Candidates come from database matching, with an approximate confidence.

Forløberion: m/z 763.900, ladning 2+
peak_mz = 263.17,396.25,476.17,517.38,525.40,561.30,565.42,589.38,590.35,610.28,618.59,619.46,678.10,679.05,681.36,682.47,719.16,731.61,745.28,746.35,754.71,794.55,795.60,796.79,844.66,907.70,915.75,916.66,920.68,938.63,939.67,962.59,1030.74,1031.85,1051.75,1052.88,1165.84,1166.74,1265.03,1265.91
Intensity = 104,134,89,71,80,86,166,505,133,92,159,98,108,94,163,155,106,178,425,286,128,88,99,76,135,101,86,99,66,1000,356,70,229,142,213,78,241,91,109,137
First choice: DM[Oxidation]VNLPYIYAIAK - 99%
Formula: C71H111N15O20S
Share of listed intensity explained: 47%
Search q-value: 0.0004
Annotation:
263.17	b2
476.17	b4
561.30	a5
565.42	y5
589.38	b5
590.35	b5 isotope
920.68	y8-H2O
938.63	y8
939.67	y8 isotope
962.59	b8
1051.75	y9
1052.88	y9 isotope
1165.84	y10
1166.74	y10 isotope

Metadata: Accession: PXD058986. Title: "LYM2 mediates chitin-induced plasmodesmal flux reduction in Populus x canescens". Organism: Populus tremula x Populus alba. Experimental condition: strain: INRA 717-1B4; material: leaf; extract: chitin bead affinity pull-down, SDS-PAGE gel slice in-gel tryptic digest. Digestion protease: trypsin. MS used: LTQ Orbitrap Velos. MS2 resolution: low (0.5 m/z tolerance).